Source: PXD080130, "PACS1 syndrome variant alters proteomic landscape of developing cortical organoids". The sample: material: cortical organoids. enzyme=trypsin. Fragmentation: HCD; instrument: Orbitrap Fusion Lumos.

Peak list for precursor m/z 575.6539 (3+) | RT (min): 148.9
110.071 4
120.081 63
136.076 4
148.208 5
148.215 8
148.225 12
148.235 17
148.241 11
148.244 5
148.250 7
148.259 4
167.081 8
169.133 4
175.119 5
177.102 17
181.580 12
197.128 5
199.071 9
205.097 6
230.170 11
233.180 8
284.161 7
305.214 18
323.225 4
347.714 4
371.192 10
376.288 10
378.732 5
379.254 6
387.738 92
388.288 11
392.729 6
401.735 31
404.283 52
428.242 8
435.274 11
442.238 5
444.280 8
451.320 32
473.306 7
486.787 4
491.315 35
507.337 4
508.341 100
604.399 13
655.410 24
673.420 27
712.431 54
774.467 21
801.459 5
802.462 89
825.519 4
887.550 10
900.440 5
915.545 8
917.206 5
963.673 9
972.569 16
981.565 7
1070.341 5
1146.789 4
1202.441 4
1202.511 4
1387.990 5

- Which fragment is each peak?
  m/z 120.081: imm F
m/z 177.102: GF-CO internal
m/z 205.097: GF internal
m/z 305.214: tag ion
m/z 376.288: a1
m/z 404.283: b1
m/z 451.320: y1
m/z 473.306: b2-H2O
m/z 491.315: b2
m/z 508.341: y2
m/z 604.399: b3
m/z 655.410: y3
m/z 673.420: b4-H3PO4
m/z 712.431: y4
m/z 802.462: b5-H3PO4
m/z 825.519: y5
m/z 900.440: b5
m/z 915.545: b6-H3PO4
m/z 972.569: b7-H3PO4

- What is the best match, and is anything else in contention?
  (tmtpro)-VSLS(ph)EIGFGK(tmtpro) - 0.99

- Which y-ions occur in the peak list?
  y1, y2, y3, y4 and y5.

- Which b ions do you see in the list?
  b1, b2, b3 and b5.

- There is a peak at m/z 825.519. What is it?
  What appears at m/z 825.519 is y5, namely the last 5 residues (IGFGK), charge 1+.

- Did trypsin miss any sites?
  It has none.